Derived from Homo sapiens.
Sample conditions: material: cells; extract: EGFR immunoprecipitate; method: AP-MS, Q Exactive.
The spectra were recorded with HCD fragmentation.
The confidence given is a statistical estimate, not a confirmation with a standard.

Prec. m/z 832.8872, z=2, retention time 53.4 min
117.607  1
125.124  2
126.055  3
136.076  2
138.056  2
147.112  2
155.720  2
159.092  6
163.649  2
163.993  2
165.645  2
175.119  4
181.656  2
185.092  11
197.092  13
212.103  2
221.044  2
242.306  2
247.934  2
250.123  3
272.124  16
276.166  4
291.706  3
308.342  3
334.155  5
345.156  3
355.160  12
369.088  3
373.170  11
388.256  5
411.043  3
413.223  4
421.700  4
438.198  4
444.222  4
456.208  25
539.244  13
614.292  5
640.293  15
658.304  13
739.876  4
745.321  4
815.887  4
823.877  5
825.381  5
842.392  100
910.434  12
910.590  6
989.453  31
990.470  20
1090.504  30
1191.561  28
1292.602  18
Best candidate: [+42.0106]-TAGTTTTFPMSNHTR
Estimated probability: 99%
Elemental formula: C69H109N21O25S | Mass error: -1.5 ppm | Intensity explained: 66% | Protein match: Serine/threonine-protein kinase 38-like (STK38L, Q9Y2H1) | Taxon: Homo sapiens | Measured neutral mass: 1663.760 Da
Matched peaks:
* 175.119 = y1
* 197.092 = b2-H2O
* 272.124 = b3
* 276.166 = y2
* 355.160 = b4-H2O
* 373.170 = b4
* 413.223 = y3
* 421.700 = y7++
* 456.208 = b5-H2O
* 614.292 = y5
* 658.304 = b7-H2O
* 823.877 = parent-H2O++
* 842.392 = y7
* 989.453 = y8
* 1090.504 = y9
* 1191.561 = y10
* 1292.602 = y11